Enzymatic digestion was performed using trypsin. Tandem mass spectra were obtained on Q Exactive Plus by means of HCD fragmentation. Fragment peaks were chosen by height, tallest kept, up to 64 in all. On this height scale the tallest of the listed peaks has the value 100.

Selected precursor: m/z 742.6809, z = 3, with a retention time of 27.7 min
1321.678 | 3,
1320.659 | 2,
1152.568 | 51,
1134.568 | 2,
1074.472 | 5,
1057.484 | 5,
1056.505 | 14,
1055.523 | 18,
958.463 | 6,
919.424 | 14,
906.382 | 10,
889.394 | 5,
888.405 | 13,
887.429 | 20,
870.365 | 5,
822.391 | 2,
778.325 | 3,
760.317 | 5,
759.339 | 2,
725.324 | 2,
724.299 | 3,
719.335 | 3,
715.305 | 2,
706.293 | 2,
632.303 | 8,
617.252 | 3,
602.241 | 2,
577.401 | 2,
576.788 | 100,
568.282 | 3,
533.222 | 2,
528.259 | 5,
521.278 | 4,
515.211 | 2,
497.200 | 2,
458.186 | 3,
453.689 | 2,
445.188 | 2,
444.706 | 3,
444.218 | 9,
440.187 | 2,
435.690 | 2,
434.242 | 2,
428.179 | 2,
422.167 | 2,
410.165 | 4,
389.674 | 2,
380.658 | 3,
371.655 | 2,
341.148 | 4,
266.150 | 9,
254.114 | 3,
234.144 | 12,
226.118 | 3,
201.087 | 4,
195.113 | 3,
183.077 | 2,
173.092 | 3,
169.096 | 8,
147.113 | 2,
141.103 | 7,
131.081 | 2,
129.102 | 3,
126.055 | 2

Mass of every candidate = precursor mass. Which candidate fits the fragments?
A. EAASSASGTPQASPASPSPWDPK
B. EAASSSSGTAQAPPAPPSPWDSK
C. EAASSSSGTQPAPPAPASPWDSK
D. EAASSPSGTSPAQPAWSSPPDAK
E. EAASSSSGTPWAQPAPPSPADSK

Best fit: C

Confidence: 99%
Fragment ions:
576.788  y11++
1152.568  y11
887.429  y8
1055.523  y10
234.144  y2
906.382  b10
444.218  y8++
266.150  internal PAP
632.303  y5
169.096  internal PA
141.103  internal PA-CO
958.463  y9
528.259  y10++
1074.472  b12
760.317  b9-H2O
201.087  b2
341.148  b4-H2O
719.335  y6
173.092  a2
129.102  y1-H2O
778.325  b9
254.114  b3-H2O
195.113  internal PP
226.118  internal QP
568.282  y11-NH3++
434.242  internal PAPPA
1320.659  y13
1134.568  y11-H2O
147.113  y1
428.179  b5-H2O
533.222  b6
602.241  b7-H2O
515.211  b6-H2O
183.077  b2-H2O